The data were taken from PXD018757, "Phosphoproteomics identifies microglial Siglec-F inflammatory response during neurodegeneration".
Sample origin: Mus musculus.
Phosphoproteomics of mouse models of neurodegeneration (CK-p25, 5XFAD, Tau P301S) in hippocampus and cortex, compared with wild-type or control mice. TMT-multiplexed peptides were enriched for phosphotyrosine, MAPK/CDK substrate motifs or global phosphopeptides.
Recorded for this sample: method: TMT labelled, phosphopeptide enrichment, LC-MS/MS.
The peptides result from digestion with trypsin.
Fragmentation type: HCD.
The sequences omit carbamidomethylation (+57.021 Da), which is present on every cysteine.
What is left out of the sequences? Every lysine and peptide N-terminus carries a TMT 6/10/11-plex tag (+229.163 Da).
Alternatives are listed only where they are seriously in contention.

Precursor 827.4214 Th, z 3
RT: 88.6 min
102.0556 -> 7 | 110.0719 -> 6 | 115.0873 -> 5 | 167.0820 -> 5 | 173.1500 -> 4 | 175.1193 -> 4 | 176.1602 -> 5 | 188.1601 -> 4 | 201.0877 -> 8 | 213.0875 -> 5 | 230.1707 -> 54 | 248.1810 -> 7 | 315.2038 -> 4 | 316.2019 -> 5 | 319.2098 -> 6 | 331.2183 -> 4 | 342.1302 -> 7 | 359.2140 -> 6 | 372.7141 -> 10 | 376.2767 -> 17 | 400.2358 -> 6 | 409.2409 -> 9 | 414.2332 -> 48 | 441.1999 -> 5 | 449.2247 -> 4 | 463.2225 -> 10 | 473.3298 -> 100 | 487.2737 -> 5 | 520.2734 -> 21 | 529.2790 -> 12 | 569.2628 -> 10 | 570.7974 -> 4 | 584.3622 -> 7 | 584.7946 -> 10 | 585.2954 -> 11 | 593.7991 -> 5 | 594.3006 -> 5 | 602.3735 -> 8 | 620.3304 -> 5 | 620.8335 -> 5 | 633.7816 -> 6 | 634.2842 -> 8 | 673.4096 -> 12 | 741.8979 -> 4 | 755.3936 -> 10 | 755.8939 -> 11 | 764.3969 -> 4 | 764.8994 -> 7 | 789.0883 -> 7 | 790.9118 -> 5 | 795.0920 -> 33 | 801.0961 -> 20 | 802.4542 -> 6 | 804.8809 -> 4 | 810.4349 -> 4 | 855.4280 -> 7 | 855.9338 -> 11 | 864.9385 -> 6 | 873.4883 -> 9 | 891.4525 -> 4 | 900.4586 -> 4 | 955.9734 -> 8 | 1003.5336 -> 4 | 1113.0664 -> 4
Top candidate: EQTRT(+79.97)PDEVLEAEAEPK
Est. probability: 98%
Not ruled out: none in contention
Modified residues: phosphorylation on T5 | Backbone bonds with an ion: 12 of 16
Ion assignments:
102.0556 → imm. E
201.0877 → internal-EA
213.0875 → internal-PD
230.1707 → intact tag
331.2183 → a1
342.1302 → internal-PDE
359.2140 → b1
372.7141 → b4^2
376.2767 → y1
414.2332 → b5-H3PO4^2
441.1999 → internal-PDEV
463.2225 → b5^2
473.3298 → y2
487.2737 → b2
520.2734 → b7-H3PO4^2
569.2628 → b7^2
584.3622 → y3-H2O
584.7946 → b8-H3PO4^2
585.2954 → b8-H3PO4^2 isotope
602.3735 → y3
633.7816 → b8^2
634.2842 → b8^2 isotope
673.4096 → y4
755.3936 → b11-H3PO4^2
755.8939 → b11-H3PO4^2 isotope
790.9118 → b12-H3PO4^2
802.4542 → y5
855.4280 → b13-H3PO4^2
855.9338 → b13-H3PO4^2 isotope
873.4883 → y6